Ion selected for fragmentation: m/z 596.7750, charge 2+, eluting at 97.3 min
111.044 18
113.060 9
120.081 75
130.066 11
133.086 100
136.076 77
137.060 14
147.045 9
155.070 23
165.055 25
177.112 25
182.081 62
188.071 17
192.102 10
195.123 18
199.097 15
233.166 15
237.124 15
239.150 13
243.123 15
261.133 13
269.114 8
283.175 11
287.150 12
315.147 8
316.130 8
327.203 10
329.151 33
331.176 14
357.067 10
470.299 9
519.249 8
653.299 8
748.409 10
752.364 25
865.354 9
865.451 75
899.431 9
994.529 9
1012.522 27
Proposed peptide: FLEEVTEYY
Estimated probability: 90%
Competing matches: -
Modifications: none | Monoisotopic mass: 1191.5336 Da | Error: +1.6 ppm | Backbone bonds with an ion: 2 of 8 | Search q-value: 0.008 | Species: Homo sapiens | Observed mass: 1191.535 Da
Fragment ions:
F immonium 120.081
Y immonium 136.076
y1 182.081
a2 233.166
b4 519.249

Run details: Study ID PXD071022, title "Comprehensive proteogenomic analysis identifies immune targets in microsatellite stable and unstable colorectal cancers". The sample analysed here came from Homo sapiens. The sample: material: primary tumor tissue (colon); clinical group: colorectal signet ring cell carcinoma; extract: HLA class I peptides (W6/32 immunoprecipitation). Take into account that no protease digestion was applied to these peptides. MS/MS acquired on Orbitrap Ascend.